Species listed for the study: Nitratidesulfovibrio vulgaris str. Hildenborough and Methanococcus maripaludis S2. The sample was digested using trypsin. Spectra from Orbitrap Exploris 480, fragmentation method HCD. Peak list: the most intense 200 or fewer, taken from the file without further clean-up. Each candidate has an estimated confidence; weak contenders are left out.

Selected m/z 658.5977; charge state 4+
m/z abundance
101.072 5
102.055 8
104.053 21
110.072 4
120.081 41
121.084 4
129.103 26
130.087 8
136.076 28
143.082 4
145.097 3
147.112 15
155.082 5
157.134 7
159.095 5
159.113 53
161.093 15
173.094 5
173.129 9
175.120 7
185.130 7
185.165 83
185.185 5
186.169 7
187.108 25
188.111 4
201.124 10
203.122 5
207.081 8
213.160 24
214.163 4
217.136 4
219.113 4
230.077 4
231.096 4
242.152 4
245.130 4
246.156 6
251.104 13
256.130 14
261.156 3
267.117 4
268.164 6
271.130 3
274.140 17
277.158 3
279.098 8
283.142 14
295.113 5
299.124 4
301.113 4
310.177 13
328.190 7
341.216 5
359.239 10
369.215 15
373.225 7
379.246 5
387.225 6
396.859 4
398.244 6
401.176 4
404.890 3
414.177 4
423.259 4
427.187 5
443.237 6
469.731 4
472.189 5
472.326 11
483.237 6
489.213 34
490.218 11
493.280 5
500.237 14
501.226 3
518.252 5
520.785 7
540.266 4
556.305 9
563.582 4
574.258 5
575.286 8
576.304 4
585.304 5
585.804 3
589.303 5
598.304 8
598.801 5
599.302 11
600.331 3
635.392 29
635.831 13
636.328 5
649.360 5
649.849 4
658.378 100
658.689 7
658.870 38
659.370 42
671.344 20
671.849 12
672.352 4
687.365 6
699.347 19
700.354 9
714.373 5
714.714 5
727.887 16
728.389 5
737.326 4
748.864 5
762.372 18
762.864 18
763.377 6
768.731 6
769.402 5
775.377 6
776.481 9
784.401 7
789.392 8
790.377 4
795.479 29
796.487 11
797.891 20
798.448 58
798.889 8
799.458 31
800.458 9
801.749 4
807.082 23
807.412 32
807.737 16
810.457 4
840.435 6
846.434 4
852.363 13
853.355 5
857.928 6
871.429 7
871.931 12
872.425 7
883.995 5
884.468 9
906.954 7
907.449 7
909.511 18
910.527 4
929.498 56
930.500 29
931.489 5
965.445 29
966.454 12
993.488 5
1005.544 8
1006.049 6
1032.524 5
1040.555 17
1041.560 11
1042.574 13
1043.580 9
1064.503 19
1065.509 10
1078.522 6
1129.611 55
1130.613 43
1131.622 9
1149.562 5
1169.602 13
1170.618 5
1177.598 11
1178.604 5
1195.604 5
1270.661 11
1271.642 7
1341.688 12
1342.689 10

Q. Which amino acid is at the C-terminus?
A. That is lysine (K).

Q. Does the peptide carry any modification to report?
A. No modifications to list.

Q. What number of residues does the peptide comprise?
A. It has 23 residues.

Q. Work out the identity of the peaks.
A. 185.165 [a2], 120.081 [immonium F], 807.412 [y21^3 13C], 795.479 [y6], 136.076 [immonium Y], 129.103 [y1-H2O], 213.160 [b2], 807.082 [y21^3], 104.053 [immonium M], 671.344 [y11^2], 1064.503 [b10], 909.511 [y7], 1040.555 [y8], 727.887 [y12^2], 147.112 [y1], 635.831 [y10^2], 310.177 [y2], 1169.602 [y9], 671.849 [y11^2 13C], 1341.688 [y11], 1177.598 [b11], 1041.560 [y8 13C], 796.487 [y6 13C], 1270.661 [y10], 1342.689 [y11 13C], 1065.509 [b10 13C], 102.055 [immonium E], 130.087 [y1-NH3], 1005.544 [y18^2], 520.785 [y8^2], 328.190 [b3], 186.169 [a2 13C], 373.225 [int. PFK], 1006.049 [y18^2 13C], 398.244 [y6^2], 768.731 [y20^3], 883.995 [y16^2], 636.328 [y10^2 13C], 1178.604 [b11 13C], 714.373 [y19^3], 589.303 [b11^2], 728.389 [y12^2 13C], 472.189 [int. EMNP], 993.488 [b9], 585.304 [y9^2], 423.259 [y3], 737.326 [b6], 121.084 [immonium F 13C], 672.352 [y11^2 13C2], 576.304 [y9-H2O^2], 214.163 [b2 13C], 585.804 [y9^2 13C]

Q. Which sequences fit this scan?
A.
1) LVDYMDKGAAIIATEMNPFKLYK, probability 99%
Likely interfering peptide: SVSLMYYLIAR, 2+, precursor 658.36. Ions: 175.120 [y1], 187.108 [b2], 246.156 [y2], 274.140 [b3], 359.239 [y3], 387.225 [b4], 472.326 [y4], 635.392 [y5], 798.448 [y6], 929.498 [y7], 1042.574 [y8], 1129.611 [y9]